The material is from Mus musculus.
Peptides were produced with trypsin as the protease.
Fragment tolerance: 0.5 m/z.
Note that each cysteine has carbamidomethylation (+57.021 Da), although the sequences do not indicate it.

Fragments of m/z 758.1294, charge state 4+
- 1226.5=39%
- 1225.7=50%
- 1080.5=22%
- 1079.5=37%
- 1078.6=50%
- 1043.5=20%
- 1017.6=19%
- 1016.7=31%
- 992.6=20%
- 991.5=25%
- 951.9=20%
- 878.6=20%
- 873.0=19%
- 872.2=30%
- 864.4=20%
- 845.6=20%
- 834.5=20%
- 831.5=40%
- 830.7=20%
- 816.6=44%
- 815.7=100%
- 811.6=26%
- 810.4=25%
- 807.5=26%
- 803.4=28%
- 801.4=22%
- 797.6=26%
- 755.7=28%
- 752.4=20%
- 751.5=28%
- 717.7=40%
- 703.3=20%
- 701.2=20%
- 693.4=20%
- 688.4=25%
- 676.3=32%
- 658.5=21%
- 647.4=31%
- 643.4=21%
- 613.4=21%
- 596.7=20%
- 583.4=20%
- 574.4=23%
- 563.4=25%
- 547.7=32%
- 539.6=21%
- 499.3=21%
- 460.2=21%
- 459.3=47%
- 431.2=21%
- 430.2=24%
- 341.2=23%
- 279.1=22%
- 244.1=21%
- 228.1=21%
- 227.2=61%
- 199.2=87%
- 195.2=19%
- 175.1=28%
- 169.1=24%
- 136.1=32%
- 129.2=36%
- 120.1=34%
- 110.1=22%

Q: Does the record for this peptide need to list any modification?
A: The answer is no.

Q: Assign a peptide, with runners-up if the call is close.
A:
- LLNPALAHSVSVASCGNIFSCGAEDGKVR 99%

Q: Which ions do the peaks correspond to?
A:
110.1 immonium H
120.1 immonium F
175.1 y1
199.2 a2
227.2 b2
341.2 b3
459.3 y4
574.4 y5
613.4 y11++
693.4 b7
703.3 y6
755.7 y14++
803.4 y23+++
831.5 y8
991.5 y9
992.6 y9 iso1
1016.7 b10
1017.6 b10 iso1
1078.6 y10
1079.5 y10 iso1
1225.7 y11
1226.5 y11 iso1

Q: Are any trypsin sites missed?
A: The number of missed sites is 1: after K27.

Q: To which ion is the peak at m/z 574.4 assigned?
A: The identity of the m/z 574.4 peak is y5: the last 5 residues (DGKVR), charge 1+.

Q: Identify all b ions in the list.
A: b2, b3, b7 and b10.

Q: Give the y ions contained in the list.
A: y1, y4, y5, y6, y8, y9, y10, y11, y14 and y23.